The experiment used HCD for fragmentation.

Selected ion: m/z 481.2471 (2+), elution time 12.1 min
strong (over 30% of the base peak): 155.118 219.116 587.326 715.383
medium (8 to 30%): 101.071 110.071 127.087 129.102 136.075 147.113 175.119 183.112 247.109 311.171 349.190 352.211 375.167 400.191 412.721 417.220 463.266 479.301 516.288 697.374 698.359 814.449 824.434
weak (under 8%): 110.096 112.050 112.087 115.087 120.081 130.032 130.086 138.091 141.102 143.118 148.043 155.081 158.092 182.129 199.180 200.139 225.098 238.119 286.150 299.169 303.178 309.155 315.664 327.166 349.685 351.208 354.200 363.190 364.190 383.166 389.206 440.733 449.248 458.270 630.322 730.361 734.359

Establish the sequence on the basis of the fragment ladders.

The precursor at m/z 481.2471 with charge 2+ has a neutral mass of 960.480 Da.

y series, C-terminal end first, starting from the mass of water plus a proton (19.018):
y1 175.119: +156.101 = R
y2 303.178: +128.059 = Q
y3 417.220: +114.042 = N
y4 516.288: +99.068 = V
y5 587.326: +71.038 = A
y6 715.383: +128.057 = Q
y7 814.449: +99.066 = V
Taking the last y ion from MH+ leaves 147.04 = M(+15.99)

With a proton (1.007) as the starting point, the b ladder from the N-terminus reads:
b2 247.109: +246.102 = possibly M(+15.99) + V
b3 375.167: +128.058 = Q

M[Oxidation]VQAVNQR, calculated mass 960.481 Da, is the peptide that was matched.

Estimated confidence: 99%
Annotation:
m/z 101.071: immonium Q
m/z 112.087: immonium R-NH3
m/z 158.092: y1-NH3
m/z 175.119: y1
m/z 183.112: b2-CH4SO
m/z 219.116: a2
m/z 247.109: b2
m/z 286.150: y2-NH3
m/z 299.169: internal VQA
m/z 303.178: y2
m/z 311.171: b3-CH4SO
m/z 349.685: y6-NH3(2+)
m/z 375.167: b3
m/z 400.191: y3-NH3
m/z 417.220: y3
m/z 449.248: parent-CH4SO(2+)
m/z 516.288: y4
m/z 587.326: y5
m/z 698.359: y6-NH3
m/z 715.383: y6
m/z 814.449: y7